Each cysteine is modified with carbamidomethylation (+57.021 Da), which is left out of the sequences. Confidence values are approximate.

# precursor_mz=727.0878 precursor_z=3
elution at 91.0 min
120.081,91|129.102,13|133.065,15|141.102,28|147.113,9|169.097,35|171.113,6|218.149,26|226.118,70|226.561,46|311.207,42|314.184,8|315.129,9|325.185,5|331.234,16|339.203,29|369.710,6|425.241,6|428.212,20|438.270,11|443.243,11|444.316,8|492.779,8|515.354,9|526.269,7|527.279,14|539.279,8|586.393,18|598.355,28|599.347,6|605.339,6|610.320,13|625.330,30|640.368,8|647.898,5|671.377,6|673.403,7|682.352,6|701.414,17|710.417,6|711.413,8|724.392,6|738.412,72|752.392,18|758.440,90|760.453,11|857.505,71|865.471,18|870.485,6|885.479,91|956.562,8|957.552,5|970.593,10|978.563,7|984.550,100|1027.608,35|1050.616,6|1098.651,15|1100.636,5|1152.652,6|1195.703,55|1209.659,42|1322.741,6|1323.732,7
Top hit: KANPDVIFVPAGIVGDAALIAK
Chance of being right: 99%
Formula: C101H167N25O28; Theoretical neutral mass: 2178.2412 Da; Error: +0.2 ppm; Explained intensity: 81%; Cleavages seen: 18 of 21; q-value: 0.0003; Protein: Branched-chain amino acid ABC transporter substrate-binding protein (CBS1_07660, A0ABX5QSW6); Location: 212-233; Species: Fervidobacterium changbaicum; Observed mass: 2178.242 Da; Residues the ladder does not order: K1-N3, P4-D5
Fragment matches:
120.081,91 (imm F)|129.102,13 (y1-H2O)|133.065,15 (?)|141.102,28 (internal-PA-CO)|147.113,9 (y1)|169.097,35 (internal-PA)|171.113,6 (internal-GI)|218.149,26 (y2)|226.118,70 (internal-PAG)|226.561,46 (?)|311.207,42 (?)|314.184,8 (b3)|315.129,9 (internal-GDAA)|325.185,5 (internal-VPAG)|331.234,16 (y3)|339.203,29 (internal-PAGI)|369.710,6 (b7²⁺)|425.241,6 (internal-PDVI)|428.212,20 (?)|438.270,11 (internal-PAGIV)|443.243,11 (b8²⁺)|444.316,8 (y4)|492.779,8 (b9²⁺)|515.354,9 (y5)|526.269,7 (b5)|527.279,14 (?)|539.279,8 (?)|586.393,18 (y6)|598.355,28 (y13²⁺)|599.347,6 (?)|605.339,6 (b12²⁺)|610.320,13 (?)|625.330,30 (b6)|640.368,8 (?)|647.898,5 (y14²⁺)|671.377,6 (internal-PDVIFV)|673.403,7 (?)|682.352,6 (?)|701.414,17 (y7)|710.417,6 (a7)|711.413,8 (b14²⁺)|724.392,6 (?)|738.412,72 (b7)|752.392,18 (?)|758.440,90 (y8)|760.453,11 (?)|857.505,71 (y9)|865.471,18 (?)|870.485,6 (?)|885.479,91 (b8)|956.562,8 (a9)|957.552,5 (?)|970.593,10 (y10)|978.563,7 (?)|984.550,100 (b9)|1027.608,35 (y11)|1050.616,6 (?)|1098.651,15 (y12)|1100.636,5 (?)|1152.652,6 (b11)|1195.703,55 (y13)|1209.659,42 (b12)|1322.741,6 (b13)|1323.732,7 (?)

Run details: The material is from Fervidobacterium changbaicum. Sample details: strain: CBS-1; genome: CP026721. The protein sample was treated with trypsin for digestion. The instrument used was Orbitrap Exploris 480.